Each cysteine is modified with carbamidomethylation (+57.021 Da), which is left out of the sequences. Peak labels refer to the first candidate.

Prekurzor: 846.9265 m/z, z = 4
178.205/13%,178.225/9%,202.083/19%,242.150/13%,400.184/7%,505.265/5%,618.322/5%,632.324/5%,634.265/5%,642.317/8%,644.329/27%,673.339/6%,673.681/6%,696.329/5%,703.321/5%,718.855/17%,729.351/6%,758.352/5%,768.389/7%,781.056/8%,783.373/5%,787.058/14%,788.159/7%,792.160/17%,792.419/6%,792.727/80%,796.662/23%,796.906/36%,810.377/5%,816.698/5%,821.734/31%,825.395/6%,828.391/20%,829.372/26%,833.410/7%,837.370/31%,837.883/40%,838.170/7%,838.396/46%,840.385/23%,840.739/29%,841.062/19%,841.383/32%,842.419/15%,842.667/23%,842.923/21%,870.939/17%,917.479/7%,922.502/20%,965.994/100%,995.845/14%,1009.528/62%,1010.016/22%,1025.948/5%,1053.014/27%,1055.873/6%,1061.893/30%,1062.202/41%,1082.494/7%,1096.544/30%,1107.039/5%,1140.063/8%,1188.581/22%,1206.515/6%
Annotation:
- 965.994: y19++
- 792.727: y24+++
- 1009.528: b10
- 796.906: y32++++ isotope
- 821.734: y25+++
- 1061.893: y32+++
- 1096.544: y22++
- 1053.014: y21++
- 644.329: y19+++
- 842.667: precursor-NH3++++
- 796.662: y32++++
- 1188.581: y24++
- 842.923: precursor-NH3++++ isotope
- 922.502: b9
- 202.083: b2
- 718.855: y14++
- 842.419: precursor-H2O++++
- 995.845: y30+++
- 1140.063: y23++
- 833.410: b17++
- 917.479: y18++
- 400.184: b4
- 768.389: y15++
- 673.339: y20+++
- 673.681: y20+++ isotope
- 632.324: b13-NH3++
- 505.265: b10++
Proposed peptides:
1) SNPTPKPTVSPSSSSPNALVAQGSHSSTNSPVHK - probable, 90%
Chemical formula: C142H230N44O52 | Monoisotopic mass: 3383.6706 Da | Matched intensity: 55% | Precursor neutral mass: 3383.677 Da | Order taken from the database: S1-N2, P3-T4, P5-V9, A18-L19, A21-K34

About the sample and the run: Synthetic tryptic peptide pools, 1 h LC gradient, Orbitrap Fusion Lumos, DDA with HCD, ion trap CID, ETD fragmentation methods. Conditions of this sample: run type: standard; material: synthetic tryptic peptide pool. Fragmentation mode: HCD. Source: synthetic peptides.